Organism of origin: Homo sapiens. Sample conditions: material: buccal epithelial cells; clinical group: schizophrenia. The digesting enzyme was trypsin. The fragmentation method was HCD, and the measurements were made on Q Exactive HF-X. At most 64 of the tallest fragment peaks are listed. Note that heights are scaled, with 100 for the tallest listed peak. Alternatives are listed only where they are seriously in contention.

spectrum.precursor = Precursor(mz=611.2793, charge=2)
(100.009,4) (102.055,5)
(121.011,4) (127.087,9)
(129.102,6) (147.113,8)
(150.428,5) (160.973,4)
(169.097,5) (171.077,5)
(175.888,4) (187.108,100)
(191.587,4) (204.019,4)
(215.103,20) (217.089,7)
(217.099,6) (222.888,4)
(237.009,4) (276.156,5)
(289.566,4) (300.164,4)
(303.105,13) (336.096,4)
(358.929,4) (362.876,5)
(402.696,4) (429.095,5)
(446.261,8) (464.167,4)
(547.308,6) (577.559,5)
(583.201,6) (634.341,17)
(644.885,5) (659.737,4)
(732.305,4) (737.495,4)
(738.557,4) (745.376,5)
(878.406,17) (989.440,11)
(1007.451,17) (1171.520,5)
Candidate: DVEDESTGLEK
Certainty: confident, 99%
Chemical formula: C49H80N12O24
Monoisotopic mass: 1220.5408 Da
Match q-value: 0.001
Fragment matches: Imm-E at 102.06 | y1-H2O at 129.10 | y1 at 147.11 | a2 at 187.11 | b2 at 215.10 | y2 at 276.16 | y4 at 446.26 | y5 at 547.31 | y6 at 634.34 | y7-H2O at 745.38 | y8 at 878.41 | y9-H2O at 989.44 | y9 at 1007.45